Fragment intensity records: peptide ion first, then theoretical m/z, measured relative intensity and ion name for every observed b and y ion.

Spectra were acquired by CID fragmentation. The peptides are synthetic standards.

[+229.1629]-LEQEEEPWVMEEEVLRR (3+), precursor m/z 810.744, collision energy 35
272.1899 6 y4++
331.2201 9 y2
336.7112 7 y5++
343.2543 10 b1
401.2325 7 y6++
444.3041 9 y3
465.7538 2 y7++
472.2969 31 b2
531.2740 4 y8++
543.3726 5 y4
580.8082 7 y9++
600.3555 15 b3
672.4152 6 y5
673.8479 7 y10++
722.3743 72 y11++
729.3980 28 b4
786.8956 22 y12++
851.4169 16 y13++
858.4406 33 b5
915.9382 5 y14++
930.5003 12 y7
979.9675 36 y15++
987.4832 96 b6
1044.4888 46 y16++
1061.5408 7 y8
1084.5360 4 b7
1128.5564 100 b16++
1160.6093 4 y9
1270.6154 12 b8
1369.6837 9 b9
1443.7413 4 y11
1500.7242 1 b10
1629.7668 2 b11
1758.8093 1 b12
1887.8519 1 b13

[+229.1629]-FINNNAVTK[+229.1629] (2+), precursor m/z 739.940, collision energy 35
376.2757 57 y1
377.2386 87 b1
477.3234 100 y2
490.3227 58 b2
576.3918 49 y3
604.3656 37 b3
647.4290 40 y4
718.4086 47 b4
761.4719 26 y5
832.4515 36 b5
875.5148 40 y6
903.4886 47 b6
989.5577 98 y7
1002.5570 65 b7
1102.6418 65 y8
1103.6046 64 b8

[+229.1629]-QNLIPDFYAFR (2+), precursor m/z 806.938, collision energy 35
358.2288 8 b1
472.2717 15 b2
556.2878 2 y4
585.3558 37 b3
698.4398 67 b4
703.3562 100 y5
818.3832 2 y6
910.5195 63 b6
915.4359 50 y7
1028.5200 14 y8
1057.5880 5 b7
1141.6040 7 y9
1220.6512 3 b8
1255.6470 14 y10
1291.6884 4 b9
1438.7568 4 b10

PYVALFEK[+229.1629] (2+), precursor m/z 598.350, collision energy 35
261.1234 22 b2
360.1918 26 b3
376.2757 48 y1
383.2390 3 y4++
418.7576 4 y5++
431.2289 29 b4
468.2918 16 y6++
505.3183 62 y2
544.3130 100 b5
549.8235 6 y7++
652.3867 100 y3
691.3813 42 b6
765.4708 35 y4
820.4240 91 b7
836.5079 37 y5
935.5764 20 y6
1098.6396 1 y7

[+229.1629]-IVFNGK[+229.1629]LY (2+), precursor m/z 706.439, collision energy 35
343.2543 58 b1
442.3227 46 b2
559.3604 100 b6++
589.3911 27 b3
615.9023 78 b7++
652.4232 7 y3
709.4446 3 y4
760.4555 5 b5
823.4875 33 y5
970.5559 73 y6
1069.6244 86 y7

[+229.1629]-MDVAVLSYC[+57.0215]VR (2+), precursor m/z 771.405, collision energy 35
274.1874 1 y2
361.2107 13 b1
434.2180 3 y3
476.2376 100 b2
575.3060 26 b3
597.2814 7 y4
646.3431 45 b4
684.3134 18 y5
745.4116 43 b5
797.3975 30 y6
858.4957 31 b6
896.4658 24 y7
945.5276 14 b7
967.5030 46 y8
1066.5714 88 y9
1108.5909 3 b8
1181.5983 30 y10
1268.6217 8 b9
1367.6901 6 b10

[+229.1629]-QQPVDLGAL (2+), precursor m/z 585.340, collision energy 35
260.1605 29 y3
373.2445 29 y4
486.2874 57 b2
488.2715 57 y5
682.4086 86 b4
684.3926 43 y7
797.4355 57 b5
910.5195 100 b6
967.5410 43 b7
1038.5781 14 b8

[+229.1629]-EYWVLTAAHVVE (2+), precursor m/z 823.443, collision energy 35
483.2562 3 y4
522.2761 1 b2
554.2933 2 y5
625.3304 2 y6
650.8480 100 b9++
700.3822 88 b10++
708.3555 3 b3
726.3781 2 y7
749.9164 73 b11++
807.4238 5 b4
839.4622 1 y8
920.5079 7 b5
1021.5556 6 b6
1092.5928 5 b7
1163.6299 31 b8
1300.6887 1 b9
1399.7572 2 b10

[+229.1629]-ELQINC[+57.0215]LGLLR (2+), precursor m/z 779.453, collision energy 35
288.2030 4 y2
359.2128 67 b1
401.2871 4 y3
423.2367 5 y7++
458.3085 16 y4
472.2969 44 b2
479.7787 2 y8++
571.3926 18 y5
600.3555 99 b3
713.4395 52 b4
731.4233 22 y6
827.4824 37 b5
845.4662 73 y7
958.5502 72 y8
987.5131 32 b6
1086.6088 72 y9
1100.5972 29 b7
1157.6187 42 b8
1199.6929 100 y10
1270.7026 38 b9
1383.7867 32 b10

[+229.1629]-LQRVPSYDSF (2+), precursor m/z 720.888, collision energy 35
343.2543 2 b1
455.7872 2 b6++
471.3128 2 b2
537.3189 4 b7++
549.7643 1 y9++
594.8323 100 b8++
627.4139 6 b3
638.3484 7 b9++
726.4824 4 b4
814.3618 1 y7
970.4629 1 y8
1073.6305 1 b7
1098.5215 3 y9
1188.6575 2 b8

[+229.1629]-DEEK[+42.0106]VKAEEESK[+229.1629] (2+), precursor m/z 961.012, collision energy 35
345.1971 8 b1
376.2757 26 y1
461.2400 3 y6++
463.3078 46 y2
474.2397 5 b2
500.7793 2 b6++
525.2875 3 y7++
574.8217 4 y8++
592.3503 40 y3
603.2823 6 b3
665.3404 2 b9++
721.3929 53 y4
724.3957 2 y10++
729.8617 11 b10++
773.3879 30 b4
788.9170 19 y11++
850.4355 49 y5
872.4563 18 b5
921.4727 100 y6
1000.5513 54 b6
1049.5676 12 y7
1071.5884 31 b7
1148.6360 8 y8
1200.6310 34 b8
1318.7416 6 y9
1329.6736 32 b9
1447.7842 3 y10
1458.7162 31 b10
1545.7482 13 b11
1576.8268 6 y11

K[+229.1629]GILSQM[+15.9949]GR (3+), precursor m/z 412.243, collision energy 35
175.1190 12 y1
232.1404 19 y2
254.1208 6 y4++
264.6890 8 b3++
297.6368 63 y5++
321.2310 75 b4++
354.1789 100 y6++
364.7470 37 b5++
379.1758 38 y3
415.2866 6 b2
428.7763 31 b6++
439.2317 6 y8++
502.2940 46 b7++
507.2344 56 y4
528.3707 88 b3
530.8047 21 b8++
594.2664 81 y5
641.4548 29 b4
707.3505 12 y6